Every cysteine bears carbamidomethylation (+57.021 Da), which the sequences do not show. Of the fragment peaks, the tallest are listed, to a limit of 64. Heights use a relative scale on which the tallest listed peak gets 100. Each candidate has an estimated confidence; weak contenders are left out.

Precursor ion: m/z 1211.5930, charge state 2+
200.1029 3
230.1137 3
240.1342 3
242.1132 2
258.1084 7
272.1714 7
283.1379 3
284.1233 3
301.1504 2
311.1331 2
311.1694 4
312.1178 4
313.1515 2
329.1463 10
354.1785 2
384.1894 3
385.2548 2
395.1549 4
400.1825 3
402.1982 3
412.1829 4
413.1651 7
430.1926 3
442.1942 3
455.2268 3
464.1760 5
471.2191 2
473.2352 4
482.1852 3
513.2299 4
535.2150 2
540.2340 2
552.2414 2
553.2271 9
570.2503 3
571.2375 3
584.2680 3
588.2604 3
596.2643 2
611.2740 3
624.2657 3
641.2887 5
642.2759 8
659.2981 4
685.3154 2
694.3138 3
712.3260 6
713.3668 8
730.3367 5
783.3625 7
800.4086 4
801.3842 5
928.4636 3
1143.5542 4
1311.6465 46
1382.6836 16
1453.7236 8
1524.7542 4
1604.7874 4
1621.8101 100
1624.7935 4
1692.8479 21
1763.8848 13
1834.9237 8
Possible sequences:
#1 QEATSAAAAPAAAPASQQSPACLPR: 99%
Modifications: only the fixed ones
Formula: C100H164N32O36S
Mass error: +0.3 ppm
Bond coverage: 16 of 24
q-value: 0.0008
Order not fixed by the main ion series: Q1-E2, S5-A6, P14-A15, S16-Q17, S19-C22, P24-R25
Explained peaks:
200.1029 3 n/a
230.1137 3 a2
240.1342 3 int. AAP
242.1132 2 n/a
258.1084 7 b2
272.1714 7 y2
283.1379 3 n/a
284.1233 3 n/a
301.1504 2 a3
311.1331 2 b3-18
311.1694 4 int. AAAP
312.1178 4 b3-17
313.1515 2 int. QSP
329.1463 10 b3
354.1785 2 n/a
384.1894 3 int. PASQ
385.2548 2 y3
395.1549 4 n/a
400.1825 3 n/a
402.1982 3 a4
412.1829 4 b4-18
413.1651 7 b4-17
430.1926 3 b4
442.1942 3 n/a
455.2268 3 n/a
464.1760 5 n/a
471.2191 2 n/a
473.2352 4 n/a
482.1852 3 n/a
513.2299 4 n/a
535.2150 2 n/a
540.2340 2 n/a
552.2414 2 n/a
553.2271 9 n/a
570.2503 3 b6-18
571.2375 3 b6-17
584.2680 3 n/a
588.2604 3 b6
596.2643 2 n/a
611.2740 3 n/a
624.2657 3 n/a
641.2887 5 b7-18
642.2759 8 b7-17
659.2981 4 b7
685.3154 2 n/a
694.3138 3 n/a
712.3260 6 b8-18
713.3668 8 n/a
730.3367 5 b8
783.3625 7 b9-18
800.4086 4 y7
801.3842 5 n/a
928.4636 3 y8
1143.5542 4 y10
1311.6465 46 y12
1382.6836 16 y13
1453.7236 8 y14
1524.7542 4 y15
1604.7874 4 n/a
1621.8101 100 y16
1624.7935 4 n/a
1692.8479 21 y17
1763.8848 13 y18
1834.9237 8 y19

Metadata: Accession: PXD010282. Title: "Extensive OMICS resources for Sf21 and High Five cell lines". Species in the dataset: Spodoptera frugiperda and Trichoplusia ni. Conditions of this sample: strain: Sf21; material: cells; extract: tryptic peptides, high pH reversed-phase prefractionated; method: MaxQuant Andromeda peak list, HCD FTMS. The peptides come from proteins digested with trypsin. Multiply charged fragments may be listed at their singly charged m/z, since the data were charge-deconvoluted.